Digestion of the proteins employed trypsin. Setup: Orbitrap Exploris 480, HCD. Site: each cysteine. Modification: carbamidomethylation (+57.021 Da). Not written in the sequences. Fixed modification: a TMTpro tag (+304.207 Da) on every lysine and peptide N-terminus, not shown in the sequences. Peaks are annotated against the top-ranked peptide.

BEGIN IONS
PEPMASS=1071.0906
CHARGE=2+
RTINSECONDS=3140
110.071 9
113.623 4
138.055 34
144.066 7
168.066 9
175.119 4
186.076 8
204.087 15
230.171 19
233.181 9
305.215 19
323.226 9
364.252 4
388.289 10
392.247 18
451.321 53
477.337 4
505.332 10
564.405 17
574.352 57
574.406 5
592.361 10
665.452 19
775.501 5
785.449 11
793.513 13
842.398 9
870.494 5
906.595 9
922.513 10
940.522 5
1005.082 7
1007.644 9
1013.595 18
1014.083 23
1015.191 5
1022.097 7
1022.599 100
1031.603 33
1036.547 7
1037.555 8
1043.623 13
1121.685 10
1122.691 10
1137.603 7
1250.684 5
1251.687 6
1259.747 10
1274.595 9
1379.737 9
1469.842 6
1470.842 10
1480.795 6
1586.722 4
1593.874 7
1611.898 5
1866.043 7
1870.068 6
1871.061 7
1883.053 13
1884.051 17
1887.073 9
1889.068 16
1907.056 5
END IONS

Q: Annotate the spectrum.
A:
451.32	y1
564.41	y2
665.45	y3
793.51	y4
906.60	y5
1007.64	y6
1121.69	y7
1469.84	y10
392.25	b1
505.33	b2
775.50	y4-H2O
574.35	b3-H3PO4
785.45	b5-H3PO4
922.51	b6-H3PO4
1036.55	b7-H3PO4
1137.60	b8-H3PO4
1250.68	b9-H3PO4
364.25	a1
477.34	a2
1022.10	prec-H3PO4++
110.07	immonium H
305.22	whole tag
1037.56	b7-H3PO4 iso1
1122.69	y7 iso1
1251.69	b9-H3PO4 iso1
1470.84	y10 iso1

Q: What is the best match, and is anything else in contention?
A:
- SLS(+79.97)PNHNTLQTLK - 99%

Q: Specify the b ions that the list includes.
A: b1 and b2.

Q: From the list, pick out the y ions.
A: y1, y2, y3, y4, y5, y6, y7 and y10.

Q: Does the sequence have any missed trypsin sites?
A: There are none.